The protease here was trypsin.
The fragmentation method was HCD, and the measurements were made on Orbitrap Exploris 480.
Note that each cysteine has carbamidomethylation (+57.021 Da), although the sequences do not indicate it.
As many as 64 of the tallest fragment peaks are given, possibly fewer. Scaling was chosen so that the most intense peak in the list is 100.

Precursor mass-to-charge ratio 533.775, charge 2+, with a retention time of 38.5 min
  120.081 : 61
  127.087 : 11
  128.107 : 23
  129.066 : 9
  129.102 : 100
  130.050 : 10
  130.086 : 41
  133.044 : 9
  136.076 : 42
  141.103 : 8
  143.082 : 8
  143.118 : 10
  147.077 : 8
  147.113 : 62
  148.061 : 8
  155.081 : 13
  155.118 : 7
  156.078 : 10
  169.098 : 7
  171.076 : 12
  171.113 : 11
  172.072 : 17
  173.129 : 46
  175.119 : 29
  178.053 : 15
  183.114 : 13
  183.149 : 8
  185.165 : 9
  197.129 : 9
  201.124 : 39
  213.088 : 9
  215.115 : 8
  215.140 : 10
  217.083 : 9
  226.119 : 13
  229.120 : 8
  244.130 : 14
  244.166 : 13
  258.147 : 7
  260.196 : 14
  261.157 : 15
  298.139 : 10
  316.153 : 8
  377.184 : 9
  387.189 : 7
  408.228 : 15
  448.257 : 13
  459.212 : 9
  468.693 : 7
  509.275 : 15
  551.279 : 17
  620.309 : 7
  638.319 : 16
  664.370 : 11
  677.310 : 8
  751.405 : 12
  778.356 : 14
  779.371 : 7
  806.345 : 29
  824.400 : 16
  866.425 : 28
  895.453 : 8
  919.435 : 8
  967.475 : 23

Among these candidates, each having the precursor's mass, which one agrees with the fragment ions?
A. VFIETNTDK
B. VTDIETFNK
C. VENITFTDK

B = VTDIETFNK. In terms of matched b and y ions, the counts are 2 for A, 10 for B and 3 for C.

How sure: confident
Peak labels:
| m/z | ion |
|---|---|
| 129.102 | y1-H2O |
| 147.113 | y1 |
| 120.081 | imm F |
| 173.129 | a2 |
| 130.086 | y1-NH3 |
| 201.124 | b2 |
| 866.425 | y7 |
| 967.475 | y8 |
| 638.319 | y5 |
| 509.275 | y4 |
| 261.157 | y2 |
| 408.228 | y3 |
| 244.130 | y2-NH3 |
| 183.114 | b2-H2O |
| 751.405 | y6 |
| 298.139 | b3-H2O |
| 459.212 | int. TDIE |
| 316.153 | b3 |
| 620.309 | y5-H2O |